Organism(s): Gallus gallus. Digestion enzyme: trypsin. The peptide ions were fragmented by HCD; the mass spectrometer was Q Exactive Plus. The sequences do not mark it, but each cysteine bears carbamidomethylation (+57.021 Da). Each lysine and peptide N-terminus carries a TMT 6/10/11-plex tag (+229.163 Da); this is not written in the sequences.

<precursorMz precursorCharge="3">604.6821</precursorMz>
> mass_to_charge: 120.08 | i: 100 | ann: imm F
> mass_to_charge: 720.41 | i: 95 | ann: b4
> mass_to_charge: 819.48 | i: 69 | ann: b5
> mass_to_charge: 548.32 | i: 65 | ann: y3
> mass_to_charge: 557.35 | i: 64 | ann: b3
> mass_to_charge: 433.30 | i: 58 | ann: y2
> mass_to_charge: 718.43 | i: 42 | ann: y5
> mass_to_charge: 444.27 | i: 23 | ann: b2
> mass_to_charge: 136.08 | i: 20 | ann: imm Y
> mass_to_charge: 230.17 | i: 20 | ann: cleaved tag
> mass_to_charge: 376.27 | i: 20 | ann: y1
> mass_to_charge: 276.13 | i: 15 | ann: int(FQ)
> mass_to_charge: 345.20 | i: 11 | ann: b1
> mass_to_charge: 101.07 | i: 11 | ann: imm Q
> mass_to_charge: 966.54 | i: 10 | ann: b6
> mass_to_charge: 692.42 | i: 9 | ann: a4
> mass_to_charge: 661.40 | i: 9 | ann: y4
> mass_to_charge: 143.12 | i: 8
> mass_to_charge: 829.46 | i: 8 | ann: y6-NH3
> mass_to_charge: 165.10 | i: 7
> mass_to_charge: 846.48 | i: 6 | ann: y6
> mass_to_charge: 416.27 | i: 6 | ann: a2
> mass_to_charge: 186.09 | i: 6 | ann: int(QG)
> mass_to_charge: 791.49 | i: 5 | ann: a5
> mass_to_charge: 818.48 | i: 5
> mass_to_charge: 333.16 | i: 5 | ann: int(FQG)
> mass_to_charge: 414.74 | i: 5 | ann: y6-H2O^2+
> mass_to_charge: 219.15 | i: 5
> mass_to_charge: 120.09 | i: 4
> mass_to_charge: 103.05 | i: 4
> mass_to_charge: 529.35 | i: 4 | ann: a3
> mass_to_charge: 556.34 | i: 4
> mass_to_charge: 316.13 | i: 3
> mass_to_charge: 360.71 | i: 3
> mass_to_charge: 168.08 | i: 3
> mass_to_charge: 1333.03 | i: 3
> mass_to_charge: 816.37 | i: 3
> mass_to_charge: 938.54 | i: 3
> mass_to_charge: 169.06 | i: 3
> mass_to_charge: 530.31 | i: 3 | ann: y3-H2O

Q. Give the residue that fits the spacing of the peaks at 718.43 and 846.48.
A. They sit 128.05 apart, and that matches glutamine (Q) (residue mass 128.06).

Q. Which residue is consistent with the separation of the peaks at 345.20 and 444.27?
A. Peak-to-peak difference 99.07; matches valine (V), residue mass 99.07.

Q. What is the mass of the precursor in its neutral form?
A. Applying (m/z − 1.00728) × 3 yields 1811.024 Da.

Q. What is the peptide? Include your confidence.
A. DVLYVFQGIDGK - firm

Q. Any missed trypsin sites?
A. The peptide contains none.

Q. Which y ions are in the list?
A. y1, y2, y3, y4, y5 and y6.

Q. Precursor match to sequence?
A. Expected m/z 604.6818; deviation +0.5 ppm.